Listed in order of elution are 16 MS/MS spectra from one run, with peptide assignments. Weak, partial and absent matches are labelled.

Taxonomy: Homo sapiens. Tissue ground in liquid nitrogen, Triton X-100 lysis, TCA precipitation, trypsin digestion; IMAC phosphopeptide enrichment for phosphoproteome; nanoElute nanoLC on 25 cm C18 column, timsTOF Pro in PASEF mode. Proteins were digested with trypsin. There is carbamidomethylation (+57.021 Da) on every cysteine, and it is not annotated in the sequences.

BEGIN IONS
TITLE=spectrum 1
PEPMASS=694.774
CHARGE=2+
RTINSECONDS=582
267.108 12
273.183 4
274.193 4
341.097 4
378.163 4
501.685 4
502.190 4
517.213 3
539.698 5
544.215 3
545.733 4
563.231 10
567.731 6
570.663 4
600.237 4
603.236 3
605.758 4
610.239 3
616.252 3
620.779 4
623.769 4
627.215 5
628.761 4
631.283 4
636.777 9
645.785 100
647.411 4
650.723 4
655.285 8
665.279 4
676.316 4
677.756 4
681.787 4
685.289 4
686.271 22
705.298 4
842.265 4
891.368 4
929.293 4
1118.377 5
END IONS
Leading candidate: none found

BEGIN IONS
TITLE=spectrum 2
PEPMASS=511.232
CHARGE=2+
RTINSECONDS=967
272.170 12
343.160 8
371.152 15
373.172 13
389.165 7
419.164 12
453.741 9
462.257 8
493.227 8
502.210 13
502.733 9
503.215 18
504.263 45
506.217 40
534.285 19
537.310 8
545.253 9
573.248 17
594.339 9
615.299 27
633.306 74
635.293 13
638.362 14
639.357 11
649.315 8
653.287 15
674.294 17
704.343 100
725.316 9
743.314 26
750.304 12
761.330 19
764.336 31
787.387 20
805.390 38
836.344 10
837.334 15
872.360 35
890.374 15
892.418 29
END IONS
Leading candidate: ESTAEKDEL
How sure: 0.99
Other candidates: none found
Order not fixed by the main ion series: K6-D7
Identified fragments:
ion	m/z
y4	504.263
y5 +E	633.306
y6 +A	704.343
y7 +T	805.390
y8 +S	892.418
b4	389.165
b7 +EKD	761.330
b8 +E	890.374
y5-H2O	615.299
y7-H2O	787.387
b4-H2O	371.152
b7-H2O	743.314
b8-H2O	872.360
internal EKD	373.172
internal EKDE	502.210

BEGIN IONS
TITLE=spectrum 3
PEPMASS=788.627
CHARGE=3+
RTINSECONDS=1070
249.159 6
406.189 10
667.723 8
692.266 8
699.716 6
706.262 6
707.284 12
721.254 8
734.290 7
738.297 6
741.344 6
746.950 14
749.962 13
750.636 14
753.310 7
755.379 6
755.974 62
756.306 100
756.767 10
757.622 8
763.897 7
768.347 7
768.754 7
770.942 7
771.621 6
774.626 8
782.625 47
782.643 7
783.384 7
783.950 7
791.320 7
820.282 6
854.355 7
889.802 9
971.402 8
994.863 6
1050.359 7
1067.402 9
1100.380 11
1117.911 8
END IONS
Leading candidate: no confident match

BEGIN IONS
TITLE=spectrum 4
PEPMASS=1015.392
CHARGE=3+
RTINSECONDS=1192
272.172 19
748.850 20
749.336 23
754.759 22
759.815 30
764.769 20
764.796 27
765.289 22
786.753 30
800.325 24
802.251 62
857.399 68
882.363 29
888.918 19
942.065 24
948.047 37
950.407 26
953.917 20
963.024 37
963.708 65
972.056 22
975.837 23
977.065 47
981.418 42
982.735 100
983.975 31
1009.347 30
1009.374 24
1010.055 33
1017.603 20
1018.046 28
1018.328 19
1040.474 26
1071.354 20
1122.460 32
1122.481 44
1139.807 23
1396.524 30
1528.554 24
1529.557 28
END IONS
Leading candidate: no peptide assigned

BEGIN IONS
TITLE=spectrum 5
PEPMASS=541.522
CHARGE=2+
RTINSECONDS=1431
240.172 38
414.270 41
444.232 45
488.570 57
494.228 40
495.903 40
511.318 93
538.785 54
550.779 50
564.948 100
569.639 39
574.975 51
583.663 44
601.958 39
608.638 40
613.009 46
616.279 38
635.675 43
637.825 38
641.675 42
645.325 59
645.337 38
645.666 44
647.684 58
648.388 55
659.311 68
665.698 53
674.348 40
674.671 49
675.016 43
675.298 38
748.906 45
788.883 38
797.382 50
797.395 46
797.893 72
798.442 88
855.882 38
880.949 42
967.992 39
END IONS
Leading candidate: unidentified

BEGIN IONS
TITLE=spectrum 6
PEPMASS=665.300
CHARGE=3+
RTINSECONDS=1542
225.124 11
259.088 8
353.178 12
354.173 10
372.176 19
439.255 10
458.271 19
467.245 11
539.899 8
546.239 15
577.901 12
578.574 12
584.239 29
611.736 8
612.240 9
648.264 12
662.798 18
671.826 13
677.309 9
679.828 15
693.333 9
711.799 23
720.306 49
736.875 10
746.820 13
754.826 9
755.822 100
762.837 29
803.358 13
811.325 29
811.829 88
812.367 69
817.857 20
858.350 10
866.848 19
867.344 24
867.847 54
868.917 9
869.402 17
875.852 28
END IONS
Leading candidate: no confident match

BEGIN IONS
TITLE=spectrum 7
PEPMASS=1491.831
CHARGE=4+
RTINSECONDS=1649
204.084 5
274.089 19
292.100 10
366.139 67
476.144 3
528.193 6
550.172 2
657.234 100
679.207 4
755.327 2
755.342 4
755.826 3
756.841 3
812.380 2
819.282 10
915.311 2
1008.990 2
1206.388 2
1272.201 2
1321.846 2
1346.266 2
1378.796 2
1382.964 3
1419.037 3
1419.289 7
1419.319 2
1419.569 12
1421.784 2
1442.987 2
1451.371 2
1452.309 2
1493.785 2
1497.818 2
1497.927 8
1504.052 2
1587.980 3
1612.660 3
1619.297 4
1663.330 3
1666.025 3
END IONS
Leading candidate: no confident match

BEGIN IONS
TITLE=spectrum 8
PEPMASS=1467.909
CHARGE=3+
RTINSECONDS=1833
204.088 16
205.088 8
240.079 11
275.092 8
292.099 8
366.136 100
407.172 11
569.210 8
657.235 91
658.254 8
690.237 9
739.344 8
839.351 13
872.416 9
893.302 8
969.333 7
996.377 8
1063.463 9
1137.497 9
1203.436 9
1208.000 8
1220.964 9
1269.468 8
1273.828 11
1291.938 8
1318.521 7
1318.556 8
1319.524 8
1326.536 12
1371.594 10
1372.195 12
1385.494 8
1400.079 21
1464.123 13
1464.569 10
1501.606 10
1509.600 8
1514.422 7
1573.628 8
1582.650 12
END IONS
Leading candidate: unassigned

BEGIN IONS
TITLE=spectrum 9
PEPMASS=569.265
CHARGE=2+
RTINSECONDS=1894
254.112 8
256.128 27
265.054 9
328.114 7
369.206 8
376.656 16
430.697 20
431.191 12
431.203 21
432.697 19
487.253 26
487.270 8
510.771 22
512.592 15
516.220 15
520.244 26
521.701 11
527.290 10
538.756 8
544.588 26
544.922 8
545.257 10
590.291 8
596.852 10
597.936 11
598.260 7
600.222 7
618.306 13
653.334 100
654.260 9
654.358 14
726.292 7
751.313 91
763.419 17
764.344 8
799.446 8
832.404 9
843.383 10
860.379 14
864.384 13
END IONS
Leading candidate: SSVLPS[+79.9663]PSAGR
How sure: 0.75
Other candidates: SSVLPSPS[+79.9663]AGR, 0.05
Localization is not certain.
Identified fragments (first sequence):
ion	m/z
y5	487.270
y6 +S[+79.9663]	654.260
y7 +P	751.313
y8 +L	864.384
y8 2+	432.697
y7-H3PO4	653.334
b3-H2O	256.128

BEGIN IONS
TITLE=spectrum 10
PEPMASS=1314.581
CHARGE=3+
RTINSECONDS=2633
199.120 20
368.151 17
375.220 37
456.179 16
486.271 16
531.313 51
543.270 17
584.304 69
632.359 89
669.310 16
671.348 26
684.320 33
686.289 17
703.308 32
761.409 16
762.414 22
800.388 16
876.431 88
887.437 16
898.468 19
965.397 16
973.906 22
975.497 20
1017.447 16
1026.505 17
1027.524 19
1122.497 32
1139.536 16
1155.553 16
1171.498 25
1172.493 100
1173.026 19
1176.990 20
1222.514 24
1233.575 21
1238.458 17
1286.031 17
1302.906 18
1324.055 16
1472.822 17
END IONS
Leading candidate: none found

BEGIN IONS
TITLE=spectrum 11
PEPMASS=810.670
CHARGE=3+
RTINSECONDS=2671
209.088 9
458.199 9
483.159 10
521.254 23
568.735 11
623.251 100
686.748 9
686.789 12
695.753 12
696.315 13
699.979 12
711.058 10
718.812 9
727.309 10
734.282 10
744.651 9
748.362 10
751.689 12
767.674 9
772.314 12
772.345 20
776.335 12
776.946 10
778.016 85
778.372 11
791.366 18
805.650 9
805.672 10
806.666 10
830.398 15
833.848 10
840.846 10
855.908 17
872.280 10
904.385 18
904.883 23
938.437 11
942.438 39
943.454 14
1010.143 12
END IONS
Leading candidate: unknown

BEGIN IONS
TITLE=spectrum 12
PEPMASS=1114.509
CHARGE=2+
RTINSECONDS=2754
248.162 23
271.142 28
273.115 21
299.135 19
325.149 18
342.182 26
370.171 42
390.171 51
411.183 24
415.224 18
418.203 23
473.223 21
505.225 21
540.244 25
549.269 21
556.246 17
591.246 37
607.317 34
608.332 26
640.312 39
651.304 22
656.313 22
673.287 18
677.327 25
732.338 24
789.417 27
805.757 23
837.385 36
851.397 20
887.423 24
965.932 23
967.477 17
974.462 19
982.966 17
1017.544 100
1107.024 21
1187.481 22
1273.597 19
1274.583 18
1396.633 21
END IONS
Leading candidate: YTPSGQAGAAASESLFVSNHAY
How sure: 0.60
Other candidates: none found
Identified fragments:
ion	m/z
y3 +HAY	390.171
y5 +SN	591.246
y7 +FV	837.385
y6-NH3	673.287

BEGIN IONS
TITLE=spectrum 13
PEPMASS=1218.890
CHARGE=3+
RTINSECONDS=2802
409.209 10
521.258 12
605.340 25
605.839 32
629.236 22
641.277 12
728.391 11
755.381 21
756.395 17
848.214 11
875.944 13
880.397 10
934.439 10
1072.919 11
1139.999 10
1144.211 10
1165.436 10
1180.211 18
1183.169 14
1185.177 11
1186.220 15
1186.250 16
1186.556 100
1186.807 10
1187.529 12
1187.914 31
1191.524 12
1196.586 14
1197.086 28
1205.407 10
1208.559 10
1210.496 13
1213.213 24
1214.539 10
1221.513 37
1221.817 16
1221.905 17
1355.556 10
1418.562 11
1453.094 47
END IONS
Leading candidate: unknown

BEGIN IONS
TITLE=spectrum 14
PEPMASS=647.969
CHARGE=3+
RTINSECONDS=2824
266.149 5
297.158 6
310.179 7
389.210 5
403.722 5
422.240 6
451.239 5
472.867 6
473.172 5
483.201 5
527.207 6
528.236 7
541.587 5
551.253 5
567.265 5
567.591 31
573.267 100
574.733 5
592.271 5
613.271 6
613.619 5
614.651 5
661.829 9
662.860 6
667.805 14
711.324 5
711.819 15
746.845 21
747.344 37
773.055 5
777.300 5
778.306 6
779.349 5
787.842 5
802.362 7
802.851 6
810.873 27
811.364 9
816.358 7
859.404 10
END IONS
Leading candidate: no confident match

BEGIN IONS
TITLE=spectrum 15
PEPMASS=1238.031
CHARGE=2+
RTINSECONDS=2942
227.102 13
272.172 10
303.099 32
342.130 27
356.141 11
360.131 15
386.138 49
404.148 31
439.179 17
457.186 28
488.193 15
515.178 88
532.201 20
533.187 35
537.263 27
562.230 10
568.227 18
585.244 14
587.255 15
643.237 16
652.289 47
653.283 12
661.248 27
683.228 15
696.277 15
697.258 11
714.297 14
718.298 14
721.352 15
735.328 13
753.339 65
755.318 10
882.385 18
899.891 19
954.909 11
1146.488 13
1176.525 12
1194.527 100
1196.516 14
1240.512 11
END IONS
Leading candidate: none found

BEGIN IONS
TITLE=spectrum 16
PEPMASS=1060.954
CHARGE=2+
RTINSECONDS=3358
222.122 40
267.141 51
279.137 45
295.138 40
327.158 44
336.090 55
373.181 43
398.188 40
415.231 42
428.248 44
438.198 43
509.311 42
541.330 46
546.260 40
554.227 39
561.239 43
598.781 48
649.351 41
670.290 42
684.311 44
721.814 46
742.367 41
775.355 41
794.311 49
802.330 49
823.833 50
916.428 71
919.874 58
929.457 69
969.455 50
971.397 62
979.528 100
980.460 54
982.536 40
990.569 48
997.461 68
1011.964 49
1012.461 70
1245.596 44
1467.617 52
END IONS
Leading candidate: unassigned